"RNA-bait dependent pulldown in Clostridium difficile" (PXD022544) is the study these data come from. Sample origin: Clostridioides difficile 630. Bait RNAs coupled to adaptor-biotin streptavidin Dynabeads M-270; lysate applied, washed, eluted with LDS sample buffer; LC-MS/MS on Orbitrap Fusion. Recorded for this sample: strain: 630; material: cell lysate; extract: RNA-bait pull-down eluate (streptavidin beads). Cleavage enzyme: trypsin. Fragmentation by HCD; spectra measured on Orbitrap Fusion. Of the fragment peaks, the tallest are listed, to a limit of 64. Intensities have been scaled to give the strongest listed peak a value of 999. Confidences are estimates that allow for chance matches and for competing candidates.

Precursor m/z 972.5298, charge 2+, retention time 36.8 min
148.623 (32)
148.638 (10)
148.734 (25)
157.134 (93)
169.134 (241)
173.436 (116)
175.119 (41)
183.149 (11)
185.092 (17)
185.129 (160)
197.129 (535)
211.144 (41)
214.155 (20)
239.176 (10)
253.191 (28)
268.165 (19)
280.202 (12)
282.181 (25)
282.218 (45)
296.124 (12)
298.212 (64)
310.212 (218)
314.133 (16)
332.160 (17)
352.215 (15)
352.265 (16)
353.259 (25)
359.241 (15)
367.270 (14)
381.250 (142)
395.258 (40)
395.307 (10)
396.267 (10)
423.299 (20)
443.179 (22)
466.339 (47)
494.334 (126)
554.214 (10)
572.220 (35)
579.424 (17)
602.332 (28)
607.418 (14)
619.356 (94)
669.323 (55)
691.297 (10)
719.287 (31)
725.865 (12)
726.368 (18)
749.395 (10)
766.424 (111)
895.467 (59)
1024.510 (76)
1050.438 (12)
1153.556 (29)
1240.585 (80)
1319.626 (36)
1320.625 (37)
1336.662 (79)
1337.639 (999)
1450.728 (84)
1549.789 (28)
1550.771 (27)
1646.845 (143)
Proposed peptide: ALLPVIPSQ(deam)EEFPYAIR (very high)
PTMs: deamidation on Q9 | Molecular formula: C92H142N20O26 | Monoisotopic mass: 1943.0404 Da | Precursor error: +2.4 ppm | Share of listed intensity explained: 83% | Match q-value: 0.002 | From protein: Polyribonucleotide nucleotidyltransferase (pnp, Q18BI4) | Protein's organism: Clostridioides difficile
What each peak is:
- a2, 157.134
- int PV-CO, 169.134
- y1, 175.119
- int LP-CO, 183.149
- int PS, 185.092
- b2, 185.129
- int PV, 197.129
- int LP, 211.144
- b3-H2O, 280.202
- int PSQ(deam)-H2O, 296.124
- b3, 298.212
- int LPV, 310.212
- int PSQ(deam), 314.133
- int PYA, 332.160
- y3, 359.241
- int LLPV, 423.299
- int PSQ(deam)E, 443.179
- a5, 466.339
- b5, 494.334
- int PSQ(deam)EE, 572.220
- a6, 579.424
- y5-NH3, 602.332
- b6, 607.418
- y5, 619.356
- y11 2+, 669.323
- int PSQ(deam)EEF, 719.287
- y12 2+, 725.865
- y12 2+ isotope, 726.368
- y6-NH3, 749.395
- y6, 766.424
- y7, 895.467
- y8, 1024.510
- y9, 1153.556
- y10, 1240.585
- y11-H2O, 1319.626
- y11-H2O isotope, 1320.625
- y11, 1337.639
- y12, 1450.728
- y13, 1549.789
- y14, 1646.845